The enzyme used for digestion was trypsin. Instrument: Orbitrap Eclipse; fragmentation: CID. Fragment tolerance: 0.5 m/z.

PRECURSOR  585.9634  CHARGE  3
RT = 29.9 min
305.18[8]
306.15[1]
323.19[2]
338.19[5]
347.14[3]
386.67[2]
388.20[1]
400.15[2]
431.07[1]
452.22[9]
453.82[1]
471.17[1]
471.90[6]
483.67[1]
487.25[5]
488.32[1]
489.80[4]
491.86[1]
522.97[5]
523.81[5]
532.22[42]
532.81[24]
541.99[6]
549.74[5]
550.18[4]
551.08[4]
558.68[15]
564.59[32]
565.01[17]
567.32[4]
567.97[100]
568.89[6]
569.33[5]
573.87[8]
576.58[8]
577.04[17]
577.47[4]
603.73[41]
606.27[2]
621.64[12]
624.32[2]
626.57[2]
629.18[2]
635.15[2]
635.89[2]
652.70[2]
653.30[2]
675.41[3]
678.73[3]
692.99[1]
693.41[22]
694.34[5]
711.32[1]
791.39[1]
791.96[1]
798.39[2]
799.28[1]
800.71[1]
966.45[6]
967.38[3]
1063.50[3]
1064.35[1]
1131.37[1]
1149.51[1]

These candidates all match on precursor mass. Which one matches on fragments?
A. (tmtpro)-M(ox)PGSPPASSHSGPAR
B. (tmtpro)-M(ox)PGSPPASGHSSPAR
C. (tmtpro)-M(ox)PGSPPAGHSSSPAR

A
Ion types: b and y; matched: 17 for A, 13 for B and 13 for C.

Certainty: 99%
Peak annotations:
452.22	b1
487.25	y5
488.32	y5 iso1
532.22	y11++
624.32	y6
675.41	b4-H2O
678.73	b11++
693.41	b4
711.32	y7
798.39	y8
799.28	y8 iso1
966.45	y10
967.38	y10 iso1
1063.50	y11
1064.35	y11 iso1